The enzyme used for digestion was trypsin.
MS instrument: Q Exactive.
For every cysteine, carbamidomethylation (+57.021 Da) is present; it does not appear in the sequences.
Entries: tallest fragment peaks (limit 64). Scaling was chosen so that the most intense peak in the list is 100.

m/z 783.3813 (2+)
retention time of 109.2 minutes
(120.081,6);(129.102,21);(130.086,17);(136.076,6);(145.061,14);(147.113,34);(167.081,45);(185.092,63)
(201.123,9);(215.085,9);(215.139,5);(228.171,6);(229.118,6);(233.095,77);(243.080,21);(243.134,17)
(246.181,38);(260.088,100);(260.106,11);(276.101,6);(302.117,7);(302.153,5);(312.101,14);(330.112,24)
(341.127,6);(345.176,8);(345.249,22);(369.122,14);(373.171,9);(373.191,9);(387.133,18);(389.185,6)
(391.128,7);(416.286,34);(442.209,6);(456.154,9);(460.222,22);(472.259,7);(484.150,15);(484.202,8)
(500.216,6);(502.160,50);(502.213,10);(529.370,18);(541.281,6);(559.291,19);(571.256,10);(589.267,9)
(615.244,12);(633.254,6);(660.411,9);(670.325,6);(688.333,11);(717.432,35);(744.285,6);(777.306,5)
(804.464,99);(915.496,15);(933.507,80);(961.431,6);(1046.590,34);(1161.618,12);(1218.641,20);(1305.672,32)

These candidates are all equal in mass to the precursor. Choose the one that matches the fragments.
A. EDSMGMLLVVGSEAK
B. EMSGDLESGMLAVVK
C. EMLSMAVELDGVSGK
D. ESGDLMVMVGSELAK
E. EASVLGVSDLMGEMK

Choose B, EMSGDLESGMLAVVK. A count of matched b and y ions gives 2 for A, 14 for B, 2 for C, 4 for D and 1 for E.

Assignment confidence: almost certain
Fragment ions:
- 260.088: internal-SGD
- 804.464: y8
- 933.507: y9
- 233.095: a2
- 502.160: b5-H2O
- 246.181: y2
- 717.432: y7
- 147.113: y1
- 416.286: y4
- 1046.590: y10
- 1305.672: y13
- 330.112: b3-H2O
- 345.249: y3
- 243.080: b2-H2O
- 129.102: y1-H2O
- 1218.641: y12
- 529.370: y5
- 387.133: b4-H2O
- 243.134: internal-LE
- 130.086: y1-NH3
- 915.496: y9-H2O
- 145.061: internal-SG
- 1161.618: y11
- 615.244: b6-H2O
- 373.191: internal-GMLA
- 373.171: internal-SGDL
- 201.123: internal-DL-CO
- 660.411: y6
- 391.128: internal-MSGD
- 276.101: internal-MSG
- 633.254: b6
- 229.118: internal-DL
- 228.171: y2-H2O
- 744.285: b7-H2O
- 389.185: internal-SGML
- 215.139: internal-LE-CO
- 302.153: internal-GML